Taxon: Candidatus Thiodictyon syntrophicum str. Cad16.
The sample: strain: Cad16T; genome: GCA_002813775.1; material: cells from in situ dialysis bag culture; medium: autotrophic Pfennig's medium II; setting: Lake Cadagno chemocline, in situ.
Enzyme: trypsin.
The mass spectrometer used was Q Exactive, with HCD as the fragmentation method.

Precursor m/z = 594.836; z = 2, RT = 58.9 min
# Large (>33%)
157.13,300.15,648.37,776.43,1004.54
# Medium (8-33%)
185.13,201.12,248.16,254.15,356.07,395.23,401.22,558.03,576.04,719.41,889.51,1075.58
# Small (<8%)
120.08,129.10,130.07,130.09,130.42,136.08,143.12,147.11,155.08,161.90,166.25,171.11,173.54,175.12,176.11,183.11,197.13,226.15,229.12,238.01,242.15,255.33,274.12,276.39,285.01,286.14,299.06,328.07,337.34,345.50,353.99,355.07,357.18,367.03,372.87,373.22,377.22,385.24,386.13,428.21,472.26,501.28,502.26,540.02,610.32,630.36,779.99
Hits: {"IADLGAPGVFTK": "99%"}
Monoisotopic mass: 1187.6550 Da; Matched intensity: 79%; Protein's organism: Candidatus Thiodictyon; Order not fixed by the main ion series: P7-V9
Peak identities:
y6 648.37
b3 300.15
y8 776.43
y10 1004.54
a2 157.13
b2 185.13
y9 889.51
y3 395.23
internal-DL-28 201.12
y11 1075.58
y7 719.41
y2 248.16
internal-PGV 254.15
internal-PGVF 401.22
y1 147.11
internal-PG 155.08
internal-DLG 286.14
y1-18 129.10
F immonium 120.08
y6-18 630.36
internal-ADLG 357.18
internal-DL 229.12
internal-LGA 242.15
internal-PGVFT 502.26
y3-18 377.22
internal-LG 171.11
internal-LG-28 143.12
y1-17 130.09